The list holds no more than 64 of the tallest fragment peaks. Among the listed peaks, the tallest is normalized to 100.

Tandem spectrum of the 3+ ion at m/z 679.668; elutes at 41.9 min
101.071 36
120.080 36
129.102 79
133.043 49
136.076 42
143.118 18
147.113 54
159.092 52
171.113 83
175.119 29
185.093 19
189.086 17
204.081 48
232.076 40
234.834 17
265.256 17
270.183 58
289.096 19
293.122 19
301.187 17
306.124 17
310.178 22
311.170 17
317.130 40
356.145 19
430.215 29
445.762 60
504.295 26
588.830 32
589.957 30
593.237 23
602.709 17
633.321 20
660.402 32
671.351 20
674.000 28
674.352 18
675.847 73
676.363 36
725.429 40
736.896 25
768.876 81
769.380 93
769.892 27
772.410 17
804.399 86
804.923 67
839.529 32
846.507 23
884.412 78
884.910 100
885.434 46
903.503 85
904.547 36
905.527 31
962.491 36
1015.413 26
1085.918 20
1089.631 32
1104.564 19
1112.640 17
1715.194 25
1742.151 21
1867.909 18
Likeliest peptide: LGVC(+57.02)AGESSSWGSVRPLM(+15.99)K [0.90]
Mods: carbamidomethylation on C4 and oxidation on M18
Calculated mass: 2035.9819 Da
Share of listed intensity explained: 47%
Cleavages seen: 8 of 18
From protein: Polyisoprenoid diphosphate/phosphate phosphohydrolase PLPP6 (PLPP6, Q8IY26)
Protein positions: 117-135
Measured neutral mass: 2035.982 Da
Order not fixed by the main ion series: L1-G2, G6-E7, S8-W11, G12-R15, P16-M18
Peak assignments:
ion	m/z
y1-H2O	129.102
Imm-C(cam)	133.043
a2	143.118
y1	147.113
Imm-W	159.092
b2	171.113
b3	270.183
internal-C(+57.02)AG	289.096
internal-GVC(+57.02)	317.130
b4	430.215
y4	504.295
precursor-NH3 3+	674.000
y12 2+	675.847
y14 2+	768.876
y14 2+ 13C	769.380
y15 2+	804.399
y16 2+	884.412
y16 2+ 13C	884.910
y8	903.503

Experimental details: The biological source of the sample is Homo sapiens. Protease: trypsin. Ions fragmented via HCD.